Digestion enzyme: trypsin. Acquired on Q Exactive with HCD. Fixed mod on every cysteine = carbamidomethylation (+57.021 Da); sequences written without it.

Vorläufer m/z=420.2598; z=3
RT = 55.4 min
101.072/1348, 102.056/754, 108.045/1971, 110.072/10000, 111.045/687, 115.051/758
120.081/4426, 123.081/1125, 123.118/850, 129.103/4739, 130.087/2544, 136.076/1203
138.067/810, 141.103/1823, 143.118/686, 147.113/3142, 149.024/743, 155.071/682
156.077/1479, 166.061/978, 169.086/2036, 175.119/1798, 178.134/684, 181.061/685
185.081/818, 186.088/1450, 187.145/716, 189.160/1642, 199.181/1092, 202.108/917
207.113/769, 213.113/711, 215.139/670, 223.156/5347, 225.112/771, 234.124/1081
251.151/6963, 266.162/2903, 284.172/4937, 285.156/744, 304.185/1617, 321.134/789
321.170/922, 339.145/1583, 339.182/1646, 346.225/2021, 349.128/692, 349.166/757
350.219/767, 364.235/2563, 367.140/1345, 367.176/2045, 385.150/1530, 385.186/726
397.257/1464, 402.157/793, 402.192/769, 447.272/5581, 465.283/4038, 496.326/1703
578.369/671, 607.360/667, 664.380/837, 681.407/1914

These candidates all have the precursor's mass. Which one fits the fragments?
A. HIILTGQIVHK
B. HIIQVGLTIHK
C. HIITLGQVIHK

Option C, HIITLGQVIHK. Per candidate, the matched b and y ions number 7 for A, 5 for B and 9 for C.

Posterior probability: 99%
Annotation: 101.072 -> imm(Q); 110.072 -> imm(H); 129.103 -> y1-H2O; 130.087 -> y1-NH3; 147.113 -> y1; 186.088 -> GQ internal; 187.145 -> IT-CO internal; 215.139 -> IT internal; 223.156 -> a2; 251.151 -> b2; 266.162 -> y2-H2O; 284.172 -> y2; 285.156 -> GQV internal; 304.185 -> y5-NH3++; 346.225 -> b3-H2O; 350.219 -> VIH internal; 364.235 -> b3; 397.257 -> y3; 447.272 -> b4-H2O; 465.283 -> b4; 496.326 -> y4; 578.369 -> b5; 607.360 -> y5-NH3; 664.380 -> y6-NH3; 681.407 -> y6